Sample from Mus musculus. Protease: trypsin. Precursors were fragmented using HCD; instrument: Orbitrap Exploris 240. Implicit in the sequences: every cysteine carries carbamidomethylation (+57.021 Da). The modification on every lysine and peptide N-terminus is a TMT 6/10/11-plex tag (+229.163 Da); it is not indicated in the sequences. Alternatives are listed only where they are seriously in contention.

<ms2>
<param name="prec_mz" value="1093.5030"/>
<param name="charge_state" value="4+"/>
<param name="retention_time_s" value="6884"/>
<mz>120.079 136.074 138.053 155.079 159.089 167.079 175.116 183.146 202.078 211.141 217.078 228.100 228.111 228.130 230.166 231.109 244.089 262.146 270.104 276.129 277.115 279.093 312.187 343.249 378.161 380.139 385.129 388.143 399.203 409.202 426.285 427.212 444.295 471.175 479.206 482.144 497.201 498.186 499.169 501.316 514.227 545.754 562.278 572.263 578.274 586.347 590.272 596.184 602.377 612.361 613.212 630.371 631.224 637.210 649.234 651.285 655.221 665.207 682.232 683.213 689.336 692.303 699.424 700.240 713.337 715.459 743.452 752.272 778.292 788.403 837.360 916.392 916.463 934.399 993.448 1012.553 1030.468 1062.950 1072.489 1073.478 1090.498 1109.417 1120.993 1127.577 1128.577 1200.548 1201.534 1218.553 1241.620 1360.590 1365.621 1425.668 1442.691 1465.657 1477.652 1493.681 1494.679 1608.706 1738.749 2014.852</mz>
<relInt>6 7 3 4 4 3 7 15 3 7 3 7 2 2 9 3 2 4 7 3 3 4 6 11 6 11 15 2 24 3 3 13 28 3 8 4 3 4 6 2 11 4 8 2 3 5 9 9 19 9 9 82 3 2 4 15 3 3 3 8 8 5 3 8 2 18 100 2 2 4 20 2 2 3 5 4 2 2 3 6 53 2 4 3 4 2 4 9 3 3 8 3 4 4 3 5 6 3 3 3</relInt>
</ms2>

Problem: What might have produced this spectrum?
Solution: LTWIPGDDNNSPITDYVVQFEEDQFQPGVWHDHSR, 0.99

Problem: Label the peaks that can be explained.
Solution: [(743.452, "b4+"), (630.371, "b3+"), (1090.498, "y9+"), (444.295, "b2+"), (399.203, "y3+"), (837.360, "y6+"), (602.377, "a3+"), (715.459, "a4+"), (385.129, "internal-PGDD"), (651.285, "y5+"), (183.146, "internal-IP-CO"), (427.212, "internal-PITD"), (514.227, "y4+"), (343.249, "b1+"), (380.139, "internal-TDY"), (613.212, "internal-PGDDNN"), (590.272, "internal-PITDY"), (1218.553, "y10+"), (612.361, "b3-H2O+"), (230.166, "tag ion"), (479.206, "internal-TDYV"), (689.336, "internal-PITDYV"), (1365.621, "y11+"), (136.074, "immonium Y"), (270.104, "internal-PGD"), (175.116, "y1+"), (211.141, "internal-IP"), (120.079, "immonium F"), (499.169, "internal-PGDDN"), (1494.679, "y12+ isotope"), (1073.478, "y9-NH3+"), (312.187, "internal-PIT"), (378.161, "internal-DYV"), (993.448, "y8+"), (1493.681, "y12+"), (692.303, "internal-PGVWHD"), (155.079, "internal-PG"), (1128.577, "b8+ isotope"), (1120.993, "y18++"), (545.754, "y9++"), (1012.553, "b7+"), (279.093, "internal-DY"), (1442.691, "b11+"), (159.089, "immonium W"), (1201.534, "y10-NH3+"), (262.146, "y2+"), (1241.620, "b9+"), (1072.489, "y9-H2O+"), (1608.706, "y13+"), (426.285, "b2-H2O+"), (202.078, "internal-NS"), (1127.577, "b8+"), (277.115, "internal-FE"), (497.201, "y4-NH3+"), (1425.668, "b11-NH3+"), (276.129, "internal-QF"), (217.078, "internal-TD"), (244.089, "internal-DQ"), (228.130, "internal-VQ"), (1062.950, "y17-NH3++"), (1200.548, "y10-H2O+")]

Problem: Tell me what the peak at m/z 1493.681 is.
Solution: The peak at m/z 1493.681 is the ion y12+, which here means the last 12 residues (QFQPGVWHDHSR), charge 1+.

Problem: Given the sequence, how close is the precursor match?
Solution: Compared with the calculated m/z (1093.5200), the error amounts to -15.5 ppm.

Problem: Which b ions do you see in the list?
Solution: b1, b2, b3, b4, b7, b8, b9 and b11.